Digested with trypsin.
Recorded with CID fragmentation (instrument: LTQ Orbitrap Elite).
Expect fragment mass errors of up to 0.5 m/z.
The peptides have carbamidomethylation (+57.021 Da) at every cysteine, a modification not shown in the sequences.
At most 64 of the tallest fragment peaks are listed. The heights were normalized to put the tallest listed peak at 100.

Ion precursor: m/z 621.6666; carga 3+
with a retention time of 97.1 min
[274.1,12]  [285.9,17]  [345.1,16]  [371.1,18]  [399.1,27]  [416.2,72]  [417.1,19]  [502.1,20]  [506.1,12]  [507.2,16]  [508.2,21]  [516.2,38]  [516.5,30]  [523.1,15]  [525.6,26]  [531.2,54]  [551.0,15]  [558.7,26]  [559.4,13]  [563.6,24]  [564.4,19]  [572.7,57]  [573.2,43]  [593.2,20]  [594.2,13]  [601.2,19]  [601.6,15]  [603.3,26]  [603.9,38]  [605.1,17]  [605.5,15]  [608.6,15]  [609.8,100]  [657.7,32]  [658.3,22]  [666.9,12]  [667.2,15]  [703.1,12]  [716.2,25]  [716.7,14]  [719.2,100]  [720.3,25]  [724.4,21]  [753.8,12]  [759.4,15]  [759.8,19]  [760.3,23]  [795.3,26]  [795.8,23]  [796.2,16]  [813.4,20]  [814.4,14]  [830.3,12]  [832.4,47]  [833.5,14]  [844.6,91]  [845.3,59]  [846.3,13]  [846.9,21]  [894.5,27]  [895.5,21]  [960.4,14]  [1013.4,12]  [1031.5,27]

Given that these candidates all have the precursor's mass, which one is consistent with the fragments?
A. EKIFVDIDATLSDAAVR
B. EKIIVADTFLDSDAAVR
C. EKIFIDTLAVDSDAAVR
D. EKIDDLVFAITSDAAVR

Answer: D

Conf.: 99%
Labelled peaks: 274.1 y2; 345.1 y3; 371.1 b3; 416.2 y4; 417.1 y4 isotope; 516.2 b9++; 531.2 y5; 572.7 b10++; 601.2 b5; 657.7 b12-H2O++; 666.9 b12++; 719.2 y7; 720.3 y7 isotope; 724.4 b13++; 760.3 b14++; 795.8 b15++; 813.4 b7; 814.4 b7 isotope; 832.4 y8; 833.5 y8 isotope; 845.3 b16++; 960.4 b8; 1031.5 b9